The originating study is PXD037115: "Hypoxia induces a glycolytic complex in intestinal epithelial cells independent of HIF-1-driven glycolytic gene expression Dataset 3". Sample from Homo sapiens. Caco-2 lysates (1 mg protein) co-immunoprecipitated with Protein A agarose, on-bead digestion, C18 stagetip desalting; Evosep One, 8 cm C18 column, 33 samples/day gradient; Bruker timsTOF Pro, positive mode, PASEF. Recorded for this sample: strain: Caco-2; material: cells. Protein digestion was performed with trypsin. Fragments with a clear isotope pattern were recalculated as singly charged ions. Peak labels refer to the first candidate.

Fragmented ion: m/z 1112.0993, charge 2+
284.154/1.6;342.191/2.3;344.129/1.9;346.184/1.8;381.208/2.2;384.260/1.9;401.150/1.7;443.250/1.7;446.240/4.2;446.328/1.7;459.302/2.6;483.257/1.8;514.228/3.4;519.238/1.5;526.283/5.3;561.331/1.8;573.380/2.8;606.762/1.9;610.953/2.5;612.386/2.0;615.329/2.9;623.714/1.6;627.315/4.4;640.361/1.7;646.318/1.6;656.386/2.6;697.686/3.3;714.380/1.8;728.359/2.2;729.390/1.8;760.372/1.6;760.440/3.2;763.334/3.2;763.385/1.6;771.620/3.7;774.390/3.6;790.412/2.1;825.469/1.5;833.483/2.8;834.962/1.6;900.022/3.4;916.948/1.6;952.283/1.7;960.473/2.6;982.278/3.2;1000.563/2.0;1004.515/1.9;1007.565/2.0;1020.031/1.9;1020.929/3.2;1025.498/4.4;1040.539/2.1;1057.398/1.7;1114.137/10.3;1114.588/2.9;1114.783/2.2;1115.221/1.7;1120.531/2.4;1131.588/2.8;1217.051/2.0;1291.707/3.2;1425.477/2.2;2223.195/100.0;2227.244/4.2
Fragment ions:
* 760.440 = y7
* 342.191 = b3
* 514.228 = b5
* 627.315 = b6
* 774.390 = b7
* 1000.563 = b9
* 2223.195 = precursor
Best match: LPMDGLFLIQTYAGMLQLAK
Confidence: good, 90%
PTMs: none; Monoisotopic mass: 2222.1843 Da; Precursor mass error: -0.1 ppm; Share of listed intensity explained: 46%; Bonds covered: 6 of 19; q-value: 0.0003; Source protein: Cadherin-17 (CDH17, Q12864); Residues: 388-407; Species: Homo sapiens; Measured neutral mass: 2222.184 Da